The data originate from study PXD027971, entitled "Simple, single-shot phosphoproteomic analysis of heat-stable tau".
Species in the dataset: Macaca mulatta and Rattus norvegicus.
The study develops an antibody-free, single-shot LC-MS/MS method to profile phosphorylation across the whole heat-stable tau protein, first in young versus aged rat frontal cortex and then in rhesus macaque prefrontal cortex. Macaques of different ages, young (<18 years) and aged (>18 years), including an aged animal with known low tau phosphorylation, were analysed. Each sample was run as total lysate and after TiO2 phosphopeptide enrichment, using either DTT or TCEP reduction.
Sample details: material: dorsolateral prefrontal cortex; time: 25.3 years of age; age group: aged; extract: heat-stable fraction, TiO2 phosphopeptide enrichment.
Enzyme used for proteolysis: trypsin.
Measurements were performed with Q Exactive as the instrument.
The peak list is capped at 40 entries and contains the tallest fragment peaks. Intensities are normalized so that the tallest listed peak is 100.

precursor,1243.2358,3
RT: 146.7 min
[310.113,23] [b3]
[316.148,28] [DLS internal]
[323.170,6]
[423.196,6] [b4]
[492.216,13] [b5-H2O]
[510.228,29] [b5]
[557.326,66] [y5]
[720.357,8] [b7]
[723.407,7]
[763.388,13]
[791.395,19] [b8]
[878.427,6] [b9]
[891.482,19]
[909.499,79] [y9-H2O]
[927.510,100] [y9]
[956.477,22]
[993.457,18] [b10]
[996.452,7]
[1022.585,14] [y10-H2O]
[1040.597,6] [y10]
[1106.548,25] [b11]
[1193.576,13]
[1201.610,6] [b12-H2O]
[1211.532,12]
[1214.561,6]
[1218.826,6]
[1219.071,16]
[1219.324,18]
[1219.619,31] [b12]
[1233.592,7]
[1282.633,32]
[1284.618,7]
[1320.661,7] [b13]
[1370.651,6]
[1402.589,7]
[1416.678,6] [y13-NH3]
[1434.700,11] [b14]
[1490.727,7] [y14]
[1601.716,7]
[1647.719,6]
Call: GHDLSPLASDILTNTS(ph)GSM(ox)DEGDDYLPATTPALEK (low, 40%) or GHDLSPLASDILTNTSGS(ph)M(ox)DEGDDYLPATTPALEK (very low, 35%) or GHDLSPLASDILTNT(ph)SGSM(ox)DEGDDYLPATTPALEK (very low, 15%)
The site of the modification is ambiguous.